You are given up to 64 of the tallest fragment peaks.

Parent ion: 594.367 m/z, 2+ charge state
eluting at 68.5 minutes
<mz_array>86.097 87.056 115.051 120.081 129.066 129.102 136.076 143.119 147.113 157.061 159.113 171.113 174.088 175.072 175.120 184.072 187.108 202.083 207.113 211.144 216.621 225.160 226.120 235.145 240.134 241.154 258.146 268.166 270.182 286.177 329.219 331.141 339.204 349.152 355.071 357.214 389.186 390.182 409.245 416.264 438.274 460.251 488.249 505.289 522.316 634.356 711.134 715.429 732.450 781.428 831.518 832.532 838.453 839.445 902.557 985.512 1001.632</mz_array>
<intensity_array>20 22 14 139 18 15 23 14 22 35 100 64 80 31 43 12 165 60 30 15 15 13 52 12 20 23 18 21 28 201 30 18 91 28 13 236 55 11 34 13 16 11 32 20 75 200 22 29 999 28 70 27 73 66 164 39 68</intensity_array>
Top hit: SVVAVPLPLHR
Probability: 99%
Molecular formula: C55H94N16O13; Calculated mass: 1186.7186 Da; Intensity explained: 65%; Cleavages seen: 6 of 10; Protein match: Alpha-2-HS-glycoprotein (AHSG, P12763); Position in protein: 296-306
Fragment assignments: 175.12: y1, 522.32: y4, 732.45: y6, 831.52: y7, 416.26: y7(2+), 902.56: y8, 1001.63: y9, 187.11: b2, 286.18: b3, 357.21: b4, 505.29: y4-17, 715.43: y6-17, 268.17: b3-18, 339.20: b4-18, 438.27: b5-18, 159.11: a2, 329.22: a4, 143.12: int(VA-28), 171.11: int(VA), 211.14: int(PL), 270.18: int(VVA), 86.10: Imm-L/I

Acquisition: organism=Homo sapiens. Conditions of this sample: extract: MHC class I immunoprecipitated peptides. Digestion protocol: none (no protease). MS instrument: orbitrap.